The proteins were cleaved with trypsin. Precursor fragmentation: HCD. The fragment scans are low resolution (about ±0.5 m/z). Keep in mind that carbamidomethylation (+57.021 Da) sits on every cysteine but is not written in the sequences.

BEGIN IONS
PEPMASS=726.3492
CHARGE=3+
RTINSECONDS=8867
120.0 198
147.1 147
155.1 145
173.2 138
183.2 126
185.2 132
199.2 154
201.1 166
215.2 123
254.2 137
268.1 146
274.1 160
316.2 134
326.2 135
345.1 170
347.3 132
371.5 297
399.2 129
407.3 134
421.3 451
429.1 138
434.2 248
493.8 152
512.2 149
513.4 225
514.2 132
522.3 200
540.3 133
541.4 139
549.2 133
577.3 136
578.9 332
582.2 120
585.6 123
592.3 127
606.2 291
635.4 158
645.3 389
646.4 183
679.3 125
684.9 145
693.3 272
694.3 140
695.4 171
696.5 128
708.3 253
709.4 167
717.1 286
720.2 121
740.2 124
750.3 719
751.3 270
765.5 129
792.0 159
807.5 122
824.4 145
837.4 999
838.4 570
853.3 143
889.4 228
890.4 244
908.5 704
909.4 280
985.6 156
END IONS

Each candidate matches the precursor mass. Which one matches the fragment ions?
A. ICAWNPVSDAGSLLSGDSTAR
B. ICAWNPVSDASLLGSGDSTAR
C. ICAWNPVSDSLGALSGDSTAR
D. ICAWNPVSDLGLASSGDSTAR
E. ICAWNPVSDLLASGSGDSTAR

Choose E, ICAWNPVSDLLASGSGDSTAR.

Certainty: 0.99
Fragment assignments: [(274.1, "b2"), (345.1, "b3"), (347.3, "y3 or y7++"), (421.3, "b7++"), (434.2, "y4"), (549.2, "y5"), (578.9, "b10++"), (606.2, "y6"), (635.4, "b11++"), (645.3, "b5"), (646.4, "b5 isotope"), (693.3, "y7"), (694.3, "y7 isotope"), (750.3, "y8"), (751.3, "y8 isotope"), (824.4, "b7-NH3 or y17++"), (837.4, "y9"), (838.4, "y9 isotope"), (908.5, "y10"), (909.4, "y10 isotope")]